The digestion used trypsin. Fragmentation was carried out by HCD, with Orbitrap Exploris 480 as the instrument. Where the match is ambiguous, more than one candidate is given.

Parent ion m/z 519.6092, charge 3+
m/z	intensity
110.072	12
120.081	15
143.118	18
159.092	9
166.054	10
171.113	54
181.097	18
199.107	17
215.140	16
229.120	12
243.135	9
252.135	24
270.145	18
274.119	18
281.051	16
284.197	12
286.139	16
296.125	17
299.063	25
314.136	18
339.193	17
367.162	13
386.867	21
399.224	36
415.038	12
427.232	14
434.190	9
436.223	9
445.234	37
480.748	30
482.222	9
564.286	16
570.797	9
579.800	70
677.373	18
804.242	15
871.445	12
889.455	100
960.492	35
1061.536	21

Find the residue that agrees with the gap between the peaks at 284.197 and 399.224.
For a gap of 115.027, the match is aspartate (D), with residue mass 115.027.

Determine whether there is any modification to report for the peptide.
Modifications to report: none.

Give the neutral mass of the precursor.
The expression (m/z − 1.00728) × 3 evaluates to 1555.806 Da.

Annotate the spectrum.
y4 = 427.232 | y5 = 564.286 | y6 = 677.373 | y6^2 = 339.193 | y8 = 889.455 | y8^2 = 445.234 | y9 = 960.492 | y9^2 = 480.748 | y10 = 1061.536 | y11^2 = 579.800 | b2 = 171.113 | b3 = 284.197 | b4 = 399.224 | y8-H2O = 871.445 | y8-H2O^2 = 436.223 | y11-H2O^2 = 570.797 | a2 = 143.118 | int. PT-H2O = 181.097 | int. PT = 199.107 | int. LD = 229.120 | int. PTA-H2O = 252.135 | int. PTA = 270.145 | int. GLD = 286.139 | int. DPT-H2O = 296.125 | int. DPT = 314.136 | int. PTAPD = 482.222 | H immonium = 110.072

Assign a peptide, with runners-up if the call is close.
LGLDPTAPDIHLGHT
Match probability: 0.99
Runners-up: none in contention

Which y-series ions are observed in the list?
y4, y5, y6, y8, y9, y10 and y11.

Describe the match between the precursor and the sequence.
The m/z calculates to 519.6071, so the error is +4.1 ppm.

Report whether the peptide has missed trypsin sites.
Missed sites: 0.